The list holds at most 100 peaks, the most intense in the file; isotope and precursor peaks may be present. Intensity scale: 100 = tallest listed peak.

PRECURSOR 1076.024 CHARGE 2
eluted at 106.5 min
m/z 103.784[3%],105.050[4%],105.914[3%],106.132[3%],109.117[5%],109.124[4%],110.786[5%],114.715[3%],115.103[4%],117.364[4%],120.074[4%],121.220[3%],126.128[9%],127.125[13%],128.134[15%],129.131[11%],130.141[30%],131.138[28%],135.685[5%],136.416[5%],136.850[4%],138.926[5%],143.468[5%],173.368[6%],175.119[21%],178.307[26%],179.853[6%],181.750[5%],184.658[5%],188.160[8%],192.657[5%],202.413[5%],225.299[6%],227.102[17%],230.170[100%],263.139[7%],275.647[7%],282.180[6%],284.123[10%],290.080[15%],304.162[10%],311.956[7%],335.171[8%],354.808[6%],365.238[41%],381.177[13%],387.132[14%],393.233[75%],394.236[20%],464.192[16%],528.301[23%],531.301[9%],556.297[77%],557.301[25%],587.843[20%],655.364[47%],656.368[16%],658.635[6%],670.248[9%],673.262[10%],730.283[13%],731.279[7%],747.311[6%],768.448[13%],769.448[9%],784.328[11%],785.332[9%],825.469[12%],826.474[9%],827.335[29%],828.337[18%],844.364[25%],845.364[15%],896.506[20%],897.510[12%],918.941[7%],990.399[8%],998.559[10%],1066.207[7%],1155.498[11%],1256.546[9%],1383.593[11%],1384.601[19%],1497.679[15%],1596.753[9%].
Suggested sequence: (tmt)-YYVLGATFYPGPEC(cam)ER
Reliability: near certain, 99%
Mods: a TMT 6/10/11-plex tag on the N-terminus and carbamidomethylation on C14
Chemical formula: C97[13C]4H144N21[15N]O28S
Theoretical neutral mass: 2150.0346 Da
Bond coverage: 11 of 15
Stretches of unproven order: T7-Y9, G11-E13
Interpreted peaks: reporter at 126.128 | reporter at 127.125 | reporter at 128.134 | reporter at 129.131 | reporter at 130.141 | reporter at 131.138 | y1 at 175.119 | internal PE at 227.102 | intact tag at 230.170 | internal YV at 263.139 | internal GPE at 284.123 | internal EC(cam) at 290.080 | y2 at 304.162 | a1 at 365.238 | internal PGPE at 381.177 | internal PEC(cam) at 387.132 | b1 at 393.233 | b1 13C at 394.236 | y3 at 464.192 | a2 at 528.301 | b2 at 556.297 | b2 13C at 557.301 | b3 at 655.364 | b3 13C at 656.368 | internal PGPEC(cam)E at 670.248 | y5-NH3 at 673.262 | y6-NH3 at 730.283 | y6 at 747.311 | b4 at 768.448 | b4 13C at 769.448 | b5 at 825.469 | b5 13C at 826.474 | y7-NH3 at 827.335 | y7-NH3 13C at 828.337 | y7 at 844.364 | y7 13C at 845.364 | b6 at 896.506 | b6 13C at 897.510 | y8-NH3 at 990.399 | y12 at 1383.593

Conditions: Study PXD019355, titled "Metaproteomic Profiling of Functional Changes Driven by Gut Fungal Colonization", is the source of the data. The sample was sourced from Mus musculus. Recorded for this sample: material: jejunal tissue. The proteins underwent trypsin digestion. The fragmentation method was HCD, and the measurements were made on Orbitrap Fusion Lumos.